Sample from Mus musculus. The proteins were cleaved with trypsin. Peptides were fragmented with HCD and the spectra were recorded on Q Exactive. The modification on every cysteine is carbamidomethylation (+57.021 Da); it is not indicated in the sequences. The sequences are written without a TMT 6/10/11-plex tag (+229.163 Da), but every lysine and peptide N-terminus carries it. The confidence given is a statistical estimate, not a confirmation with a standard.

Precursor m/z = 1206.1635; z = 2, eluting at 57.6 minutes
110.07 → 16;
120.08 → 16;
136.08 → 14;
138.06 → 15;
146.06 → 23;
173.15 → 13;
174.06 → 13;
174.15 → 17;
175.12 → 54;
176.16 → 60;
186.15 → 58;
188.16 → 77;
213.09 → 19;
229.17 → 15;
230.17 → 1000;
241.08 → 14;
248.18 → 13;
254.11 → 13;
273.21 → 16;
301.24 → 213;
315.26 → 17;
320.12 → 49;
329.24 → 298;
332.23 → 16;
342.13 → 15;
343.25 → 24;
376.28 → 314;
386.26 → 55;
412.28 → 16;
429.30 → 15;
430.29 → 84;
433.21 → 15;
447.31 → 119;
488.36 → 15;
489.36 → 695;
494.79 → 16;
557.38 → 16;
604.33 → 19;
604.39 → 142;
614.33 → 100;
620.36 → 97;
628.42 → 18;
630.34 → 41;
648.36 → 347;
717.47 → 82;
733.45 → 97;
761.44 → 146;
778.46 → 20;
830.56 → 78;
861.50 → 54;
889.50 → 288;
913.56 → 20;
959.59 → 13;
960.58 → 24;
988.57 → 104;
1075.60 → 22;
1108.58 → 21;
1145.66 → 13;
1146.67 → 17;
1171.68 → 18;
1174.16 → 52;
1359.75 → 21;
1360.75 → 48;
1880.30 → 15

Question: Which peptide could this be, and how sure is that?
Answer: VTW[+31.9898]IQVSTM[+15.9949]EELLDLK [probable]

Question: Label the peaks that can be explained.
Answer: y1 = 376.28; y2 = 489.36; y3 = 604.39; y4 = 717.47; y5 = 830.56; y6 = 959.59; b1 = 329.24; b2 = 430.29; b3 = 648.36; b4 = 761.44; b5 = 889.50; b6 = 988.57; b7 = 1075.60; y8-CH4SO = 1171.68; y10-CH4SO = 1359.75; b2-H2O = 412.28; b3-H2O = 630.34; a1 = 301.24; a3 = 620.36; a4 = 733.45; a5 = 861.50; a6 = 960.58; prec-CH4SO²⁺ = 1174.16; internal TW[+31.9898] = 320.12; internal TW[+31.9898]I = 433.21; intact tag = 230.17

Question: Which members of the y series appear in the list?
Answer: y1, y2, y3, y4, y5 and y6.

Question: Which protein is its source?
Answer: Xanthine dehydrogenase/oxidase (Xdh, Q00519), residues 236 to 251.